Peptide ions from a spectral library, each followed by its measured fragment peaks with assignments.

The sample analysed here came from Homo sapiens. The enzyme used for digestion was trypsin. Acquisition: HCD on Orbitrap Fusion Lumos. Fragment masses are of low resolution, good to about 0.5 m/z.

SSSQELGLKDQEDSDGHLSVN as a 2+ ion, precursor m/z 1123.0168
110.20 15 imm. H
126.24 46
129.19 17
138.16 85
144.10 18
168.00 51
186.13 47
197.05 18
204.14 85
205.10 15
210.03 23
216.08 16
251.14 15
274.07 43
366.16 27
432.24 20 y4
448.20 16
476.29 15
502.25 19 b5-NH3
519.18 29 b5
569.30 19 y5
616.32 15
632.27 19 b6
671.30 16 b7-H2O
802.32 15 b8
820.74 15
828.50 16 y8
844.98 19
855.55 17
856.36 21
876.51 20
877.47 16
884.45 33
885.42 23
893.51 99
907.40 45 b17++
908.00 51
941.64 15
950.53 25
955.17 18
963.89 54 b18++
982.51 19
984.10 18
993.77 16
998.58 78
1007.64 71 b19++
1026.92 15
1045.53 24 b10
1047.77 28
1048.54 29
1066.34 15
1079.65 17 y20++
1087.58 16
1097.58 20
1104.45 20
1105.34 100
1106.33 37
1114.64 65
1125.48 15
1128.32 23
1165.29 19
1183.58 16 y11-NH3
1302.54 19 b12
1315.48 15 y12
How sure: high